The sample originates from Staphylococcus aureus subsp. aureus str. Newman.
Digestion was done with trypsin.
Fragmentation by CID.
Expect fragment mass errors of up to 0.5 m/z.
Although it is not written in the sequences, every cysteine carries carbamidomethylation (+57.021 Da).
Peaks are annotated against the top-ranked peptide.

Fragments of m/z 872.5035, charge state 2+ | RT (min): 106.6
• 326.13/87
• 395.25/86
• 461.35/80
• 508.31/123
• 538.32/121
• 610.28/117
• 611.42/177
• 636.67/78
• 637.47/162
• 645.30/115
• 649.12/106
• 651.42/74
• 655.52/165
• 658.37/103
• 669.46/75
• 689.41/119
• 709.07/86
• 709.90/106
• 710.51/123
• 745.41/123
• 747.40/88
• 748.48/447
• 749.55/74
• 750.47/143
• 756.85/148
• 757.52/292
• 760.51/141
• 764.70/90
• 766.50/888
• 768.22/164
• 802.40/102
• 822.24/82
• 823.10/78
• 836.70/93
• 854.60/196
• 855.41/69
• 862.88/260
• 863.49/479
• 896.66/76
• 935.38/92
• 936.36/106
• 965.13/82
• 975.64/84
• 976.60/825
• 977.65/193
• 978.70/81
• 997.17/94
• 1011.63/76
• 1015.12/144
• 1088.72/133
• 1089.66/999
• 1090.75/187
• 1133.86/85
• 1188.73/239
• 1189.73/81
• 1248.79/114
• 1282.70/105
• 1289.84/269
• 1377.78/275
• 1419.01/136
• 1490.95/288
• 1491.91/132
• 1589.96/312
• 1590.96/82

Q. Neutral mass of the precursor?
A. Applying (m/z − 1.00728) × 2 yields 1742.992 Da.

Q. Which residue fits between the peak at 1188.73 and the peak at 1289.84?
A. Subtraction gives 101.11, which matches the residue mass of threonine (T) (101.05).

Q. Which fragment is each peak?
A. 611.42 (y5); 748.48 (y6); 863.49 (y7); 976.60 (y8); 1089.66 (y9); 1188.73 (y10); 1289.84 (y11); 709.90 (y12(2+)); 766.50 (y13(2+)); 655.52 (b6); 1133.86 (b10); 1248.79 (b11); 1377.78 (b12); 689.41 (b12(2+)); 1490.95 (b13); 1589.96 (b14); 636.67 (y11-H2O(2+)); 538.32 (b5-H2O); 637.47 (b6-H2O); 750.47 (b7-H2O); 749.55 (y6 isotope); 977.65 (y8 isotope); 1090.75 (y9 isotope); 1189.73 (y10 isotope); 1491.91 (b13 isotope); 1590.96 (b14 isotope)

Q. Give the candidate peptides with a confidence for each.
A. VIIETVLLDHDEIVK(+8.01) (confidence 0.99)

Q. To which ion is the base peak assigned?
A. Peak at m/z 1089.66, assigned y9: the last 9 residues (LLDHDEIVK), charge 1+.